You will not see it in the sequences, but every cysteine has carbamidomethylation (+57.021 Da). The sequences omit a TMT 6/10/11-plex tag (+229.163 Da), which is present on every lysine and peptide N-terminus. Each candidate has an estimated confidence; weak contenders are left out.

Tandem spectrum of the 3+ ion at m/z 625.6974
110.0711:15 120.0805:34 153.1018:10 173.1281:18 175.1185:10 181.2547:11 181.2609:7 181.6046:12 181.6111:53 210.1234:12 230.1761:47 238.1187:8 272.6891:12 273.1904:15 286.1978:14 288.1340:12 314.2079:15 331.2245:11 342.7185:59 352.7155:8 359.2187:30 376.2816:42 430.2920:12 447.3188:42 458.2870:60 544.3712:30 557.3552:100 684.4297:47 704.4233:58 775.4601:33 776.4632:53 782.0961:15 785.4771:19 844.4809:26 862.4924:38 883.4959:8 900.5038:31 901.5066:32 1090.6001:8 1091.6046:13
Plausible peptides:
- EVVFASIDTGT[-18.0106]PAK - strong, 90%
PTMs: dehydration on T11
Molecular formula: C80[13C]8H141N17[15N]2O25
Theoretical neutral mass: 1874.0555 Da
Explained intensity: 69%
Backbone bonds with an ion: 13 of 13
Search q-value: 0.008
Source protein: 4-deoxy-L-threo-5-hexosulose-uronate ketol-isomerase (kduI, Q8X6I8)
Location: 112-125
Measured neutral mass: 1874.070 Da
Order taken from the database: none
Annotation: y1 +K 376.2816 | y2 +A 447.3188 | y3 +P 544.3712 | y3^2 272.6891 | y4^2 +T[-18.0106] 314.2079 | y5 +G 684.4297 | y5^2 342.7185 | y6 +T 785.4771 | y7 +D 900.5038 | b1 +E 359.2187 | b2 +V 458.2870 | b3 +V 557.3552 | b4 +F 704.4233 | b5 +A 775.4601 | b6 +S 862.4924 | b8 +ID 1090.6001 | b6-H2O 844.4809 | a1 331.2245 | a2 430.2920 | int(GT[-18.0106]P) 238.1187 | imm(F) 120.0805 | y7 13C 901.5066

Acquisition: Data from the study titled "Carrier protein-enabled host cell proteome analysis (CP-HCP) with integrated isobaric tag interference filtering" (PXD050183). Taxonomy: Escherichia coli. Sample conditions: strain: DH5-alpha; material: cell lysate digest; medium: LB broth. The digestion used trypsin. Note that the data were acquired on Orbitrap Fusion with HCD fragmentation.